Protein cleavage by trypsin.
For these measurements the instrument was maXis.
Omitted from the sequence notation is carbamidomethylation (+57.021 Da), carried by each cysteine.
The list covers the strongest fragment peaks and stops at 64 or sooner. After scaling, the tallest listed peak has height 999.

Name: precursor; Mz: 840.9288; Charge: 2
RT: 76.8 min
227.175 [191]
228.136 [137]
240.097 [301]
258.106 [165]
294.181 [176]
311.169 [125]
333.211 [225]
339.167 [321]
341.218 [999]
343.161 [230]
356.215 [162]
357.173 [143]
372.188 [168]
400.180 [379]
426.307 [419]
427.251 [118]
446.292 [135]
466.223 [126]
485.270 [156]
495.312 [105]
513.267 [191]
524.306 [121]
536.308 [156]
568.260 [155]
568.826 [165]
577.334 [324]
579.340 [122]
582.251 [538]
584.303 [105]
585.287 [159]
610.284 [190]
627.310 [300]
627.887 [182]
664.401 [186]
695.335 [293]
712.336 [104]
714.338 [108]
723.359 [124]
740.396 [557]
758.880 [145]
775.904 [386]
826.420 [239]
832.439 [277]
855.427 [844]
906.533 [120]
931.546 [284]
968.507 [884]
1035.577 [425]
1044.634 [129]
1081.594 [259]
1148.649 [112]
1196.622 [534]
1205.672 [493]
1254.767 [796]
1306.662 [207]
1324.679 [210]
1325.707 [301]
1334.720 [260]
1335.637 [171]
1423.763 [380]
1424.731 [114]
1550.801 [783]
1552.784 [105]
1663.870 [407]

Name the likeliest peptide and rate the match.
EQVQDLLDYMLSVK
P(correct): 0.99

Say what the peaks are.
mz,ion
240.097,b2-H2O
258.106,b2
333.211,y3
339.167,b3-H2O
343.161,int(VQD)
357.173,b3
446.292,y4
577.334,y5
582.251,b5-H2O
695.335,b6-H2O
723.359,y6-NH3
740.396,y6
826.420,b7
855.427,y7
968.507,y8
1081.594,y9
1196.622,y10
1306.662,y11-H2O
1324.679,y11
1423.763,y12